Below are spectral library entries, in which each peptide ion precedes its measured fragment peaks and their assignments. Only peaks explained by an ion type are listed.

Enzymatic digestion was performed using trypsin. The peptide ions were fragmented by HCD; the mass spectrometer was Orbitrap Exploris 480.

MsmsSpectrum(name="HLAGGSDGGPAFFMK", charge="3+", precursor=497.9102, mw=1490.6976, MZ=np.array([110.07, 120.08, 129.10, 147.11, 223.16, 251.15, 253.13, 278.15, 310.64, 316.17, 322.19, 370.70, 379.21, 425.22, 436.23, 463.24, 505.25, 523.27, 572.30, 638.29, 643.33, 734.33, 740.38, 752.34, 797.40, 854.42]), RelativeIntensity=np.array([0.148, 1.000, 0.453, 0.225, 0.143, 0.299, 0.104, 0.174, 0.220, 0.135, 0.115, 0.648, 0.119, 0.276, 0.305, 0.111, 0.366, 0.231, 0.294, 0.152, 0.408, 0.188, 0.499, 0.213, 0.113, 0.129]), ann=["immonium H", "immonium F", "y_1-H2O", "y_1", "a_2", "b_2", "b_6-H2O²⁺", "y_2", "b_7-H2O²⁺", "internal PAF", "b_3", "y_6²⁺", "b_4", "y_3", "b_5", "internal PAFF", "b_6-H2O", "b_6", "y_4", "b_7", "y_5", "b_9-H2O", "y_6", "b_9", "y_7", "y_8"])
Probability correct: 99%

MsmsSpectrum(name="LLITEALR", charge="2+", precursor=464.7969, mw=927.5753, MZ=np.array([158.09, 175.12, 187.15, 199.18, 215.14, 227.18, 271.18, 302.14, 351.72, 359.24, 488.29, 589.33, 684.41, 685.39, 702.42, 815.50]), RelativeIntensity=np.array([0.015, 0.095, 0.023, 0.551, 0.029, 0.298, 0.012, 0.019, 0.013, 0.071, 0.129, 0.606, 0.037, 0.019, 1.000, 0.166]), ann=["y_1-NH3", "y_1", "internal IT-CO", "a_2", "internal IT", "b_2", "y_2-NH3", "internal TEA", "y_6²⁺", "y_3", "y_4", "y_5", "y_6-H2O", "y_6-NH3", "y_6", "y_7"])
Probability correct: 99%

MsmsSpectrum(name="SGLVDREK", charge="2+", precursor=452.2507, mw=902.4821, MZ=np.array([101.11, 129.10, 130.09, 145.06, 147.11, 230.15, 258.15, 380.22, 408.73, 432.26, 443.74, 547.29, 628.35, 629.33, 646.35, 757.38, 759.43, 816.46]), RelativeIntensity=np.array([0.063, 0.647, 0.192, 0.036, 1.000, 0.644, 0.081, 0.086, 0.092, 0.054, 0.044, 0.215, 0.059, 0.033, 0.387, 0.035, 0.054, 0.038]), ann=["immonium K", "y_1-H2O", "y_1-NH3", "b_2", "y_1", "a_3", "b_3", "y_6²⁺", "y_7²⁺", "y_3", "precursor-NH3²⁺", "y_4", "b_6", "y_5-NH3", "y_5", "b_7", "y_6", "y_7"])
Probability correct: 99%

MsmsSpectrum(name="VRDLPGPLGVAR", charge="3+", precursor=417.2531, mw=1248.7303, MZ=np.array([175.12, 246.16, 306.70, 345.22, 402.25, 456.30, 484.29, 515.33, 610.37, 612.39, 638.37, 669.41]), RelativeIntensity=np.array([0.106, 0.080, 0.112, 0.049, 0.653, 0.054, 0.289, 0.353, 0.096, 0.127, 1.000, 0.184]), ann=["y_1", "y_2", "y_6²⁺", "y_3", "y_4", "a_4", "b_4", "y_5", "a_6", "y_6", "b_6", "y_7"])
Probability correct: 99%